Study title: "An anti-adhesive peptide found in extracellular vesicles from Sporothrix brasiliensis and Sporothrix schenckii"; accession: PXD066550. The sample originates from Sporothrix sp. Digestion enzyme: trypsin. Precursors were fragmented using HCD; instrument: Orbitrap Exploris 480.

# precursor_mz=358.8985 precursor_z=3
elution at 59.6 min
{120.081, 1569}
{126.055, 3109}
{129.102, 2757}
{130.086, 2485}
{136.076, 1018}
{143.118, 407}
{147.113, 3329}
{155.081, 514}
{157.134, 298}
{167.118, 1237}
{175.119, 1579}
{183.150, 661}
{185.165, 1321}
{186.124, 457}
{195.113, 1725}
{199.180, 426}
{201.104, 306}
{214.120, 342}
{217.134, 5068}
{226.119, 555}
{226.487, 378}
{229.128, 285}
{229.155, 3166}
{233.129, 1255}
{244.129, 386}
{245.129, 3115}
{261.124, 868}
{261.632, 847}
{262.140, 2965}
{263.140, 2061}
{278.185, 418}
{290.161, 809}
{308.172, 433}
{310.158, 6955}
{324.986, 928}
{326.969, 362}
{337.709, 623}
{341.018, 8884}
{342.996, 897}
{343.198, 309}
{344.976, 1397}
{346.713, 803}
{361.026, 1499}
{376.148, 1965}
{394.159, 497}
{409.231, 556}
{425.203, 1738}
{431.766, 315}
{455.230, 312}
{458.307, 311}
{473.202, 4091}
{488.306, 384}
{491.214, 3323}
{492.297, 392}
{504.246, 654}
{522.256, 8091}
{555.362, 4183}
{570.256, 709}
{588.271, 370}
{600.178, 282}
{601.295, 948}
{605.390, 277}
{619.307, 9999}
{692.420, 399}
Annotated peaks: y1 at 175.119 | y4 at 458.307 | y5 at 555.362 | y5++ at 278.185 | y6 at 692.420 | y6++ at 346.713 | y8++ at 431.766 | y9++ at 488.306 | a2 at 185.165
Peptide call: VLGIHPGLLR
Posterior probability: 0.90
Next best: -
Molecular formula: C50H87N15O11 | Theoretical neutral mass: 1073.6709 Da | Precursor mass error: +2.5 ppm | Cleavages seen: 6 of 9 | Measured neutral mass: 1073.674 Da | Order taken from the database: G3-I4, G7-L9